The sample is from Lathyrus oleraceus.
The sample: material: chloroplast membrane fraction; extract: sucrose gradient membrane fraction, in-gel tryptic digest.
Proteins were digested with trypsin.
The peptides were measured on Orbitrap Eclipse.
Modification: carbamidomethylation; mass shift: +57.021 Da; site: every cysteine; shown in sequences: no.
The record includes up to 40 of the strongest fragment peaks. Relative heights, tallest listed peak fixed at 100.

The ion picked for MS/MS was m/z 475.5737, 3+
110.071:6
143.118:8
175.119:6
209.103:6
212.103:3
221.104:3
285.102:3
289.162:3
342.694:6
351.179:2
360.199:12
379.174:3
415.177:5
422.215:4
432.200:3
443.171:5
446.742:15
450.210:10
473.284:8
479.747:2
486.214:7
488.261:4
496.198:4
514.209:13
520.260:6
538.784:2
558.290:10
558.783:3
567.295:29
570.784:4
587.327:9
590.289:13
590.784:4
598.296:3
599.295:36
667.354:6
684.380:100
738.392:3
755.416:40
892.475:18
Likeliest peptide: GGIGTM[Oxidation]HAPNLANR
Confidence: 99%
Formula: C58H97N21O19S
Error: +0.2 ppm
Fragment ions:
* 110.071 = Imm-H
* 175.119 = y1
* 209.103 = internal HA
* 212.103 = internal PN
* 285.102 = internal M[Oxidation]H
* 289.162 = y2
* 342.694 = y6^2
* 360.199 = y3
* 443.171 = internal GTM[Oxidation]H
* 446.742 = y8^2
* 473.284 = y4
* 488.261 = y9-CH4SO^2
* 520.260 = y9^2
* 538.784 = y10-CH4SO^2
* 567.295 = y11-CH4SO^2
* 570.784 = y10^2
* 587.327 = y5
* 590.289 = y11-H2O^2
* 590.784 = y11-NH3^2
* 599.295 = y11^2
* 667.354 = y6-NH3
* 684.380 = y6
* 738.392 = y7-NH3
* 755.416 = y7
* 892.475 = y8